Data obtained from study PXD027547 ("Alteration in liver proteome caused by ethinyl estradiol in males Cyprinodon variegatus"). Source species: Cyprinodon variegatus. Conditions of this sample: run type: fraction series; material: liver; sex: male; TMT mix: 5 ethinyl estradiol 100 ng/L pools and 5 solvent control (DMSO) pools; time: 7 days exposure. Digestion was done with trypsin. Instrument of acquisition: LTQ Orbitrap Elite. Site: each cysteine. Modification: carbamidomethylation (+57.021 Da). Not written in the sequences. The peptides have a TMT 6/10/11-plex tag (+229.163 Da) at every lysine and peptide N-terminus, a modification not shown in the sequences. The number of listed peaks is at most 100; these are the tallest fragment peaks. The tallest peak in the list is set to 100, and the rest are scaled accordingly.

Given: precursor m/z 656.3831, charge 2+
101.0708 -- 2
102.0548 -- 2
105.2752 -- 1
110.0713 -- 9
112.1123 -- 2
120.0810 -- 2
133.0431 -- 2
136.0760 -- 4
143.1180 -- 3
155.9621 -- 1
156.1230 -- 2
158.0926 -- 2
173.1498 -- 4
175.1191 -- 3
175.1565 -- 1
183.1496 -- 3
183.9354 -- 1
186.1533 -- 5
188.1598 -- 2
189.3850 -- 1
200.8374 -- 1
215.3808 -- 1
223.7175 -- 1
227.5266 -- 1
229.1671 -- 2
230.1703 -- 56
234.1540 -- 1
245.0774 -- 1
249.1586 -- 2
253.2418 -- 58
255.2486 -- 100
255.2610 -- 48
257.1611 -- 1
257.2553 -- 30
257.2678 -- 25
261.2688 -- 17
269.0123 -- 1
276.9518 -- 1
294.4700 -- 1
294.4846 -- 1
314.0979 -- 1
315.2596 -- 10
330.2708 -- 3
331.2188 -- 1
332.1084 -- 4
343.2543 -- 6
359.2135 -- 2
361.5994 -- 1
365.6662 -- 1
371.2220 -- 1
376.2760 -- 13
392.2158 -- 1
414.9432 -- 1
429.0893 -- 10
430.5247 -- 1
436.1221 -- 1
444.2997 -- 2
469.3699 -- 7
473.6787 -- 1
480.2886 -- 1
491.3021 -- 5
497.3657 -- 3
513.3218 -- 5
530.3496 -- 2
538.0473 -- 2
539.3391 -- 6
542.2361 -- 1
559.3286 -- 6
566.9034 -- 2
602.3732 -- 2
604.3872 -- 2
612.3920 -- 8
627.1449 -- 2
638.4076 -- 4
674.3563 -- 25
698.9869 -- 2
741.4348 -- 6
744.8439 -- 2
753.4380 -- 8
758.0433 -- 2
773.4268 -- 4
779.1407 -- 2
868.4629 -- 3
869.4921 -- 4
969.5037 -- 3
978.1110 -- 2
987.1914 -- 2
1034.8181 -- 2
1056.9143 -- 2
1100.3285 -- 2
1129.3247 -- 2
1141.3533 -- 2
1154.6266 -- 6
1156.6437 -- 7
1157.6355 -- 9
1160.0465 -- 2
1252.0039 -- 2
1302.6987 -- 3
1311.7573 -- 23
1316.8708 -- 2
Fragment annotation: y1 = 376.2760; y2 = 539.3391; y3 = 638.4076; y4 = 753.4380; y5 = 868.4629; y6 = 969.5037; b1 = 343.2543; b2 = 444.2997; b3 = 559.3286; b4 = 674.3563; b5 = 773.4268; a1 = 315.2596; parent = 1311.7573; Imm-Y = 136.0760; tag ion = 230.1703
Best hit: LTDDVYK
Reliability: probable, 90%
Monoisotopic mass: 1310.7488 Da
Mass error: +2.2 ppm
Matched intensity: 26%
From protein: ATP-binding cassette, sub-family B (MDR/TAP), member 4 (A0A3Q2C7V3)
Protein's organism: Cyprinodon variegatus
Observed mass: 1310.752 Da